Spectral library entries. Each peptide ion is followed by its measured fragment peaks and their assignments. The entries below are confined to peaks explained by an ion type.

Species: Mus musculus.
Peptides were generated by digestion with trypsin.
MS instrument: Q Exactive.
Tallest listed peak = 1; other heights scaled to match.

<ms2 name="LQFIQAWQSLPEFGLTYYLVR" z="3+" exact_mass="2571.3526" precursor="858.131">
<mz_array>1358.72 1357.72 1131.63 984.55 242.15 227.10 389.22 814.45 199.11 200.10 713.39 701.40 670.86 550.33 927.52 1084.55 679.36 630.36 315.14 258.12 374.17 274.19 225.12 201.12</mz_array>
<intensity_array>1.00 0.97 0.48 0.47 0.45 0.43 0.36 0.33 0.31 0.29 0.24 0.11 0.10 0.10 0.10 0.09 0.09 0.08 0.08 0.08 0.07 0.07 0.06 0.05</intensity_array>
<annotation>"y11 13C" "y11" "y9" "y8" "b2" "int PE" "b3" "y6" "int PE-CO" "int QA" "y5" "b6" "y11-NH3 2+" "y4" "y7" "b9-H2O" "y11 2+" "b5" "int WQ" "int AW" "int PEF" "y2" "b2-NH3" "int SL"</annotation>
</ms2>
Certainty: 99%

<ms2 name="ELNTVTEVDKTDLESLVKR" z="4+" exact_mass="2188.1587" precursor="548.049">
<mz_array>215.14 175.12 602.40 816.95 701.90 402.28 1060.61 731.45 544.97 225.12 652.36 844.52 594.85 339.17 959.55 243.13</mz_array>
<intensity_array>1.00 0.81 0.71 0.71 0.40 0.38 0.37 0.32 0.31 0.29 0.28 0.27 0.24 0.23 0.22 0.20</intensity_array>
<annotation>"a2" "y1" "y5" "y14 2+" "y12 2+" "y3" "y9" "y6" "y14 3+" "b2-H2O" "y11 2+" "y7" "y10 2+" "b3-H2O" "y8" "b2"</annotation>
</ms2>
Certainty: 99%

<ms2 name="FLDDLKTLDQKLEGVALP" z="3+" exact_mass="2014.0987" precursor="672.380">
<mz_array>233.17 491.22 261.16 344.15 604.30 576.30 376.19 215.14 1061.56 229.16 714.39 300.16 946.52 357.18 833.44 243.13 228.13 1189.59 715.90 187.14 732.39 286.14</mz_array>
<intensity_array>1.00 0.43 0.42 0.30 0.24 0.21 0.20 0.20 0.19 0.18 0.17 0.14 0.12 0.09 0.09 0.09 0.08 0.08 0.06 0.06 0.05 0.05</intensity_array>
<annotation>"a2" "b4" "b2" "int LDD" "b5" "a5" "b3" "int TL" "b9" "y2" "b6-H2O" "int LEG" "b8" "int LDQ" "b7" "int LE" "int GVA" "b10" "b12 2+" "int TL-CO" "b6" "int EGV"</annotation>
</ms2>
Certainty: 98%